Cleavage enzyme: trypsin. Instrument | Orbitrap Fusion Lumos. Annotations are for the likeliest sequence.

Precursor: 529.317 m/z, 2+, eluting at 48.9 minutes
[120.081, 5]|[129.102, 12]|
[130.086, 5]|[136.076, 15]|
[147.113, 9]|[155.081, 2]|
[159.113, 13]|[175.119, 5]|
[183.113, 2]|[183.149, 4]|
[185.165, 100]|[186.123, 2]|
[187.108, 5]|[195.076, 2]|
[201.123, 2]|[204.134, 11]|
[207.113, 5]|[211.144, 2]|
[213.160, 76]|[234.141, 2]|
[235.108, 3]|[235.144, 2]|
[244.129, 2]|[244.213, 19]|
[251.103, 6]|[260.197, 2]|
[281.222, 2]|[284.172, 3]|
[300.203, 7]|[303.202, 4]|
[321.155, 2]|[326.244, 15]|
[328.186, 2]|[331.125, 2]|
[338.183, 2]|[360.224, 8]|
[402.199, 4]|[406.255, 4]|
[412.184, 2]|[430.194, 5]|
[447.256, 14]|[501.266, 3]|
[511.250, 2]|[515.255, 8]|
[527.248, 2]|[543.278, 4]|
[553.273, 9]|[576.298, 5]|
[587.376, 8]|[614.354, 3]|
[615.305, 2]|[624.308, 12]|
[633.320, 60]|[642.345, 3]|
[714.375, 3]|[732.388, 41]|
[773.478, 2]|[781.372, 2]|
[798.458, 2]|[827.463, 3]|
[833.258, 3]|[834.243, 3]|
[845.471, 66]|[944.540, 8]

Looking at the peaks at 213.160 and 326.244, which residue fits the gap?
That is a gap of 113.084, so it matches leucine or isoleucine (L/I) (residue mass 113.084).

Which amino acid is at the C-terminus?
K = lysine.

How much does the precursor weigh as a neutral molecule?
The neutral mass is 1056.619 Da, from (m/z − 1.00728) × 2.

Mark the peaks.
- y1 +K, 147.113
- y2 +G, 204.134
- y3 +V, 303.202
- y4 +G, 360.224
- y5 +S, 447.256
- y6 +E, 576.298
- y7 +G, 633.320
- y8 +V, 732.388
- y9 +L, 845.471
- y10 +V, 944.540
- b2 +IV, 213.160
- b3 +L, 326.244
- y1-H2O, 129.102
- y1-NH3, 130.086
- y2-H2O, 186.123
- y2-NH3, 187.108
- y7-H2O, 615.305
- y8-H2O, 714.375
- y9-H2O, 827.463
- a2, 185.165
- internal-SGV, 244.129
- internal-GESG, 331.125

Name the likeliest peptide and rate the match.
  IVLVGESGVGK 99%

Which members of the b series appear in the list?
b2 and b3.

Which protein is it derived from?
Small GTPase Rab11B (EHI_107250, A0A8U0WPZ4), residues 13 to 23.

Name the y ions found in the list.
y1, y2, y3, y4, y5, y6, y7, y8, y9 and y10.

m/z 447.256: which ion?
At m/z 447.256: y5, corresponding to the last 5 residues (SGVGK), charge 1+.